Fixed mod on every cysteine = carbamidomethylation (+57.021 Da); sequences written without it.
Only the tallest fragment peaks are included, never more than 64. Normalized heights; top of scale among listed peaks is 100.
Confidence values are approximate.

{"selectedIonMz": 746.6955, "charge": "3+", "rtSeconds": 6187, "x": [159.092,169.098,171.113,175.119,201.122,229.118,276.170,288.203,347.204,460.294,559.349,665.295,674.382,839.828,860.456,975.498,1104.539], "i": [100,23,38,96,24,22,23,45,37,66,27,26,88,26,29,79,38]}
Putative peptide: AAFDLM(ox)PTATVEDWDVIATR [99%]
Modified residues: oxidation on M6
Molecular formula: C99H152N24O33S
Theoretical neutral mass: 2237.0674 Da
Share of listed intensity explained: 83%
Bond coverage: 10 of 19
Observed mass: 2237.065 Da
Peaks accounted for:
y1	175.119
y2	276.170
y3	347.204
y4	460.294
y5	559.349
y6	674.382
y7	860.456
y8	975.498
y9	1104.539
b6	665.295
int TV	201.122
int DL	229.118
immonium W	159.092

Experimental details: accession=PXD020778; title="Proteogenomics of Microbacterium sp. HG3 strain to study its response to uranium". This one is from Microbacterium sp. Proteolytic enzyme: trypsin. Instrument: Q Exactive HF.